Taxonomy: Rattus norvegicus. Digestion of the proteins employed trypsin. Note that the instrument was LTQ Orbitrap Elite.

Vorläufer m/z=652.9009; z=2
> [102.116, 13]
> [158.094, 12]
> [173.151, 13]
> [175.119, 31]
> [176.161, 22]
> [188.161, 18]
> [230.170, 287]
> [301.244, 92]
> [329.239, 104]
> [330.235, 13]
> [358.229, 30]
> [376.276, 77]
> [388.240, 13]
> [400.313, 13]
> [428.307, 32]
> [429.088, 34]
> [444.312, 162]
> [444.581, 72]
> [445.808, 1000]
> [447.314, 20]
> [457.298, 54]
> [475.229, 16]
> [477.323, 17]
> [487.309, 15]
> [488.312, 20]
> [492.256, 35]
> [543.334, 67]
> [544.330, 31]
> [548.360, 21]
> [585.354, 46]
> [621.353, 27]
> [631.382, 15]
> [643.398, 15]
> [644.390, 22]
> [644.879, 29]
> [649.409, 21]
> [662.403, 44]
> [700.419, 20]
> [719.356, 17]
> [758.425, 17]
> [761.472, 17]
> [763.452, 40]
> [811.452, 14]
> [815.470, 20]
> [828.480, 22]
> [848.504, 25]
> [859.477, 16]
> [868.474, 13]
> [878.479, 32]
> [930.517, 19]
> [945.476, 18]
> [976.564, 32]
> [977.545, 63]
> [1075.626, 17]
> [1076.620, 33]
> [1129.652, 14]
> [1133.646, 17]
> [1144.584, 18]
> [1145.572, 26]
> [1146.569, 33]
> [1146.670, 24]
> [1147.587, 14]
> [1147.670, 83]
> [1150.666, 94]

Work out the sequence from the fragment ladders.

Precursor m/z 652.9009 at 2+ works out to 1303.787 Da neutral mass.

y series, C-terminal end first, starting from the mass of water plus a proton (19.018):
y1 376.276: +357.258 = K(+229.16)
y2 477.323: +101.047 = T
y4 662.403: +185.080 = possibly A + N, or G + Q
y5 761.472: +99.069 = V
y6 848.504: +87.032 = S
y7 976.564: +128.060 = Q
Last y ion to whole peptide (MH+): 328.23 = V with the terminal +229.16

From a start of one proton (1.007), the b ions read from the N-terminal end:
b1 329.239: +328.232 = V with the terminal +229.16
b2 457.298: +128.059 = Q
b3 544.330: +87.032 = S
b4 643.398: +99.068 = V
b5 700.419: +57.021 = G
b6 828.480: +128.061 = Q
Remaining mass between the last b ion and MH+ - H2O: 458.30 = possibly K(+229.16) + T

This spectrum was matched to [TMT6plex]-VQSVGQTK[TMT6plex], which has a computed mass of 1303.787 Da.

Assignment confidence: almost certain
Annotation:
376.276 → y1 +K[TMT6plex]
477.323 → y2 +T
662.403 → y4 +GQ
761.472 → y5 +V
848.504 → y6 +S
976.564 → y7 +Q
329.239 → b1 +[TMT6plex]-V
457.298 → b2 +Q
544.330 → b3 +S
643.398 → b4 +V
700.419 → b5 +G
828.480 → b6 +Q
811.452 → b6-NH3
301.244 → a1
644.390 → p-NH3++
230.170 → whole tag